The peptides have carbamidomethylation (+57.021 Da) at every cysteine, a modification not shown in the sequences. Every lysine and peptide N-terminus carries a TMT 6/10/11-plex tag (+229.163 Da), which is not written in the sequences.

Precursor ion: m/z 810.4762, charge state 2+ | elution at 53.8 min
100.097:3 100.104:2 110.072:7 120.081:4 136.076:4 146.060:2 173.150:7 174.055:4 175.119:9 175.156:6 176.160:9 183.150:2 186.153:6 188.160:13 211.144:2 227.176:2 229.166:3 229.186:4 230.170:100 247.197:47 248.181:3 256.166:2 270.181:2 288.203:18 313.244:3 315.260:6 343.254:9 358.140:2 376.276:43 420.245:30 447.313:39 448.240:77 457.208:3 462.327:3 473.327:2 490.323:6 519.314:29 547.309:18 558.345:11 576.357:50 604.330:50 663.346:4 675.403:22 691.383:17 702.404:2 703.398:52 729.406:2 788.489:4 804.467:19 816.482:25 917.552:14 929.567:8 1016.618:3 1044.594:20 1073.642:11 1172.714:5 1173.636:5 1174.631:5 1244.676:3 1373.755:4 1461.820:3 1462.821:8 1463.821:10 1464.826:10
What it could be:
1) W(+31.99)VGVILDEAK	90%
PTMs: dioxidation on W1 | Elemental formula: C69[13C]8H124N14[15N]2O21 | Theoretical neutral mass: 1618.9336 Da | Error: +2.6 ppm | Share of listed intensity explained: 74% | Bonds covered: 9 of 9 | Precursor neutral mass: 1618.938 Da | Order not shown by the fragments: none
Identified fragments: [(227.176, "internal IL"), (230.170, "cleaved tag"), (256.166, "internal VGV"), (270.181, "internal GVI"), (376.276, "y1"), (420.245, "a1"), (447.313, "y2"), (448.240, "b1"), (519.314, "a2"), (547.309, "b2"), (558.345, "y3-H2O"), (576.357, "y3"), (604.330, "b3"), (675.403, "a4"), (691.383, "y4"), (703.398, "b4"), (788.489, "a5"), (804.467, "y5"), (816.482, "b5"), (917.552, "y6"), (929.567, "b6"), (1016.618, "y7"), (1044.594, "b7"), (1073.642, "y8"), (1172.714, "y9"), (1173.636, "b8"), (1174.631, "b8 iso1"), (1244.676, "b9")]

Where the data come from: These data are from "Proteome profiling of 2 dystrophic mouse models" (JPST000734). This sample is of Mus musculus origin. Proteins were subjected to digestion with trypsin. The instrument was Q Exactive, and the fragmentation method was HCD.